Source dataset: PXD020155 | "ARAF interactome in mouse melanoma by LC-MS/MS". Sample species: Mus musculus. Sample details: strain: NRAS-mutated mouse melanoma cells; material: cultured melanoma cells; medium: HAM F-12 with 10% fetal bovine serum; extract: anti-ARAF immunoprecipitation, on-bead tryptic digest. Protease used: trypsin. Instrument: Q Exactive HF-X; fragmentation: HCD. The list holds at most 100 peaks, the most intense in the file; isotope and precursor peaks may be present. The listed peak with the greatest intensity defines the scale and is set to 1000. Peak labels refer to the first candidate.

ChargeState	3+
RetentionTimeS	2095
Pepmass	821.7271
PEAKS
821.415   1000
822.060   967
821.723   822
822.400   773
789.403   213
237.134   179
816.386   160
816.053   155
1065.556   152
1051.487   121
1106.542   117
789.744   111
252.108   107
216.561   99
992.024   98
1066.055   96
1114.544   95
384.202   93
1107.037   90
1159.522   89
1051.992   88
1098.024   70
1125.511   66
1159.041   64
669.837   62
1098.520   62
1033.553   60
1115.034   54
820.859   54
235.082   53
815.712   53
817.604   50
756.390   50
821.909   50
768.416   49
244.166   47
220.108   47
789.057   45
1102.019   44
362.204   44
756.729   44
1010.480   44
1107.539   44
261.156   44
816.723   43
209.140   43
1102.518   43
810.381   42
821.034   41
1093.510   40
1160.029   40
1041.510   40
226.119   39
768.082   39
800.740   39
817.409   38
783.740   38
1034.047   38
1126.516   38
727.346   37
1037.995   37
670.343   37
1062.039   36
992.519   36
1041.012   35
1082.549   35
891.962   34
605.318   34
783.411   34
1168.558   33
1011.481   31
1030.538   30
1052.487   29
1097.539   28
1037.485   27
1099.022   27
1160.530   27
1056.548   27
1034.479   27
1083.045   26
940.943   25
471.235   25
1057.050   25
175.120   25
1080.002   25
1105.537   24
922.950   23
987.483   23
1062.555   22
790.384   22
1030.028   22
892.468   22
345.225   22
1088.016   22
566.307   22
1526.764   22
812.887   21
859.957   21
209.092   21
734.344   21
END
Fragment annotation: y2 +NK 261.156, y3 +T 362.204, y10(2+) 605.318, y11(2+) +E 669.837, y12(2+) +D 727.346, y19(2+) 1106.542, b2 +NH 252.108, b9 1010.480, b10 +D 1125.511, b13(2+) +EGR 734.344, b16(2+) +YLT 922.950, b18(2+) +QE 1051.487, b19(2+) +T 1102.019, b20(2+) +N 1159.041, y19-H2O(2+) 1097.539, y19-NH3(2+) 1098.024, b2-NH3 235.082, b19-NH3(2+) 1093.510, p-H2O(3+) 815.712, p-NH3(3+) 816.053, y11(2+) iso1 670.343, p-NH3(3+) iso1 816.386, p-NH3(3+) iso2 816.723, b9 iso1 1011.481, b18(2+) iso1 1051.992, b18(2+) iso2 1052.487, y19-NH3(2+) iso1 1098.520, y19-NH3(2+) iso2 1099.022, b19(2+) iso1 1102.518, y19(2+) iso1 1107.037, y19(2+) iso2 1107.539, b10 iso1 1126.516
Candidates, best first:
  NHPVRFGSDDEGRYLTQETNK 99%
Formula: C104H159N33O37
Calculated monoisotopic mass: 2462.1575 Da
Mass error: +0.8 ppm
Matched intensity: 22%
Bonds covered: 9 of 20
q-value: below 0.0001
Protein: Parathyroid hormone-related protein (Pthlh, P22858)
Location: 90-110
Organism: Mus musculus
Observed mass: 2462.159 Da
Order taken from the database: N1-H2, P3-D9, G12-R13, Y14-T16, Q17-E18